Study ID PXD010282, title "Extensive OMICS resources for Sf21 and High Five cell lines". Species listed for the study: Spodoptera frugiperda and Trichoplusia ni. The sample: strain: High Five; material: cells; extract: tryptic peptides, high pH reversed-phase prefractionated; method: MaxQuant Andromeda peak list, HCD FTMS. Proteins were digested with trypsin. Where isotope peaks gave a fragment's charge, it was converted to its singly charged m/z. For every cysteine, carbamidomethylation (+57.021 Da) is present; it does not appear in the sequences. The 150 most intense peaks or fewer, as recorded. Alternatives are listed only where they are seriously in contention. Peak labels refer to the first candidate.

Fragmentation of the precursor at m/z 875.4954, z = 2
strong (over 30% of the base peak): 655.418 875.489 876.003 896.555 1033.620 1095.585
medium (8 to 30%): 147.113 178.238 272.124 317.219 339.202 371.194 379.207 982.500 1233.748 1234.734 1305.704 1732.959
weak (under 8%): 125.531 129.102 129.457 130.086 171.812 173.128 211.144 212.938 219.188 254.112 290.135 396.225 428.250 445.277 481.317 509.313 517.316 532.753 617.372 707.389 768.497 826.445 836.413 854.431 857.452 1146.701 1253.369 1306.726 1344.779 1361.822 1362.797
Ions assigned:
ion	m/z
y1-H2O	129.102
y1-NH3	130.086
y1	147.113
internal LP	211.144
b3-H2O	272.124
b3	290.135
y3	317.219
internal PIQ	339.202
b4-H2O	371.194
internal LHGA	379.207
internal PIQG	396.225
y4-NH3	428.250
y4	445.277
internal PIQGL	509.313
y10++	517.316
y12++	617.372
y6	655.418
y7	768.497
a8	826.445
b8-H2O	836.413
b8	854.431
y9	896.555
b10	982.500
y10	1033.620
b11	1095.585
y11	1146.701
y12	1233.748
b13	1305.704
y13-NH3	1344.779
Possible identities:
1. TSTVQSLHGALPIQGLK (prob. 0.99)
Modifications: none; Formula: C77H132N22O24; Intensity explained: 68%; Bonds covered: 10 of 16; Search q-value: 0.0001; Neutral mass: 1748.976 Da; Order taken from the database: T1-T3, V4-Q5, G9-A10, P12-I13, G15-L16